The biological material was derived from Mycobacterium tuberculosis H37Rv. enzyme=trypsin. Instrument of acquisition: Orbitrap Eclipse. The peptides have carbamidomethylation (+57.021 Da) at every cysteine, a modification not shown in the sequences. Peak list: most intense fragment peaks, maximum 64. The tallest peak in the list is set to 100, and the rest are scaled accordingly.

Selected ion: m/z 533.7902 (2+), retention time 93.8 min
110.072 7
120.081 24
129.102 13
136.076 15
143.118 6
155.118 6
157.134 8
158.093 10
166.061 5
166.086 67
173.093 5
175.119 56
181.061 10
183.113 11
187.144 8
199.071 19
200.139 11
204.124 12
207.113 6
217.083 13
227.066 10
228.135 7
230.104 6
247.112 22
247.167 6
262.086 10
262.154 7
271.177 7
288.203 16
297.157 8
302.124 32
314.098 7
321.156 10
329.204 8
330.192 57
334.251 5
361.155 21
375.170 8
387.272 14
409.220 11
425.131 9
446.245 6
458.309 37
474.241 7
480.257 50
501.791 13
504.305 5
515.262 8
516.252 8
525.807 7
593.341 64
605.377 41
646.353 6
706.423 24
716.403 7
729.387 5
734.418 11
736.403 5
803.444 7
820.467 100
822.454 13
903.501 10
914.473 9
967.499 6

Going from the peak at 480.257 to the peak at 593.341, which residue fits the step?
The distance between the peaks is 113.084, which fits the residue mass of leucine or isoleucine (L/I), 113.084.

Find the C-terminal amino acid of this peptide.
Arginine, R.

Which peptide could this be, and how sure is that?
VM[Oxidation]NLIAAYR
Match confidence: very high

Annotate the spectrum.
136.076  imm Y
158.093  y1-NH3
175.119  y1
183.113  b2-CH4SO
247.112  b2
297.157  b3-CH4SO
321.156  y2-NH3
361.155  b3
375.170  M[Oxidation]NL internal
409.220  y3
446.245  a4
474.241  b4
480.257  y4
501.791  precursor-CH4SO++
593.341  y5
706.423  y6
803.444  y7-NH3
820.467  y7
903.501  y8-CH4SO
967.499  y8
Probably co-isolated: EDSEFAVLR/2 at m/z 533.26, with y2 288.203, y3 387.272, y4 458.309, y5 605.377, y6 734.418